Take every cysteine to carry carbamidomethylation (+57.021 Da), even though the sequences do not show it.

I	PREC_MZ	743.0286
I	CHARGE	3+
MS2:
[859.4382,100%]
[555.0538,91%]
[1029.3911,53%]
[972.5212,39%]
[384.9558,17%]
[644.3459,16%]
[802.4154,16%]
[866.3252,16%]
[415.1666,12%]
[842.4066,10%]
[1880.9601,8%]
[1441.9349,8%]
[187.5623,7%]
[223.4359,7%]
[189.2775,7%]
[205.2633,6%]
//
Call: M[Oxidation]M[Oxidation]IVDDEYIIIGSANINQR
Reliability: 0.90
PTMs: oxidation on M1 and oxidation on M2; Formula: C94H155N25O33S2; Calculated mass: 2226.0661 Da; Error: -0.9 ppm; Explained intensity: 61%; Bonds covered: 6 of 18; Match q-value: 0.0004; Observed mass: 2226.064 Da
Labelled peaks: 644.3459 = y5+, 802.4154 = y7+, 859.4382 = y8+, 972.5212 = y9+, 866.3252 = b7+, 1029.3911 = b8+, 842.4066 = y8-NH3+

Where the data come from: Organism: Arabidopsis thaliana. The sample: material: seedlings; time: 14 days; extract: anti-GFP co-immunoprecipitate. Protein digestion was performed with trypsin. Instrument: Q Exactive. The peak lists were processed by MaxQuant, which moves fragments of known charge to their 1+ m/z.